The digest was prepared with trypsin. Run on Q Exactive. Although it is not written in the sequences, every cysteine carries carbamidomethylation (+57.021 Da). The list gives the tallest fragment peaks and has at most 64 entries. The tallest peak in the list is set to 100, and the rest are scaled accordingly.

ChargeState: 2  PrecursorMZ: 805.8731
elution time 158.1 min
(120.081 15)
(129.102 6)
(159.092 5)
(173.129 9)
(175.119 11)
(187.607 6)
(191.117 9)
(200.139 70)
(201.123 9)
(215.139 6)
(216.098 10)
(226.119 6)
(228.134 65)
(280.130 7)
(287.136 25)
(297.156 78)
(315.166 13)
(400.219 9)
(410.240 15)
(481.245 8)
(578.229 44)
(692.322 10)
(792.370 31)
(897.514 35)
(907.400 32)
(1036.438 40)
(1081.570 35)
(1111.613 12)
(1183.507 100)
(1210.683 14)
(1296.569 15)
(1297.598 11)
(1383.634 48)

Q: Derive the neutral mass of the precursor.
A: From (m/z − 1.00728) × 2 we get 1609.732 Da.

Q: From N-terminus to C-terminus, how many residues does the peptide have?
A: The peptide is 14 residues long.

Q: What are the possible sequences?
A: NLSIFEDTLGGCER (90%)

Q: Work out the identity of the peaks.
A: 120.081: immonium F; 173.129: internal LS-CO; 175.119: y1; 200.139: a2; 201.123: internal LS; 215.139: internal TL; 228.134: b2; 287.136: y2-NH3; 297.156: b3-H2O; 315.166: b3; 410.240: b4-H2O; 578.229: y5; 692.322: y12++; 792.370: y7; 907.400: y8; 1036.438: y9; 1183.507: y10; 1296.569: y11; 1383.634: y12

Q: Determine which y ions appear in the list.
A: y1, y5, y7, y8, y9, y10, y11 and y12.

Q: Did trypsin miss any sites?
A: No.

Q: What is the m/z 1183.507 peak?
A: m/z 1183.507 = y10; the last 10 residues (FEDTLGGCER), charge 1+.

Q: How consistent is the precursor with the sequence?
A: The deviation from the calculated m/z of 805.8776 is -5.6 ppm.